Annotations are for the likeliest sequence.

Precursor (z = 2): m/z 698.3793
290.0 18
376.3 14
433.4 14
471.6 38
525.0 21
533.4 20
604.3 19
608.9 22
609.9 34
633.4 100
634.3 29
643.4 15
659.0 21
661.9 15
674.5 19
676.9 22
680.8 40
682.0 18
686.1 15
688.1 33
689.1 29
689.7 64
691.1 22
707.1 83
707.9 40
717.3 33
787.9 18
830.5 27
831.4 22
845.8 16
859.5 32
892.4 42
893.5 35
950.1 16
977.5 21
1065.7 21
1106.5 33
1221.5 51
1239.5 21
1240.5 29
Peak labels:
- 290.0: y2 +DR
- 1065.7: y9
- 604.3: b4
- 717.3: b5 +L
- 830.5: b6 +L
- 977.5: b7 +F
- 1106.5: b8 +E
- 1221.5: b9 +D
- 533.4: b3 or y9++
- 689.7: p-H2O++
What it could be: {"(tmt)-TAMALLFEDR": "99%"}
Chemical formula: C59[13C]4H103N14[15N]O18S
Precursor mass error: +0.7 ppm
Taxon: Mus musculus

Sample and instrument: Species in the dataset: Homo sapiens and Mus musculus. Urea lysis, reduction/alkylation, methanol-chloroform precipitation, LysC/trypsin digestion, TMT10-plex labelling, basic-pH reversed-phase fractionation (12 fractions), nanoLC C18 with SPS-MS3 on an Orbitrap Fusion. Proteins were cut into peptides with trypsin. Fragmentation by CID. MS2 resolution: low (0.5 m/z tolerance).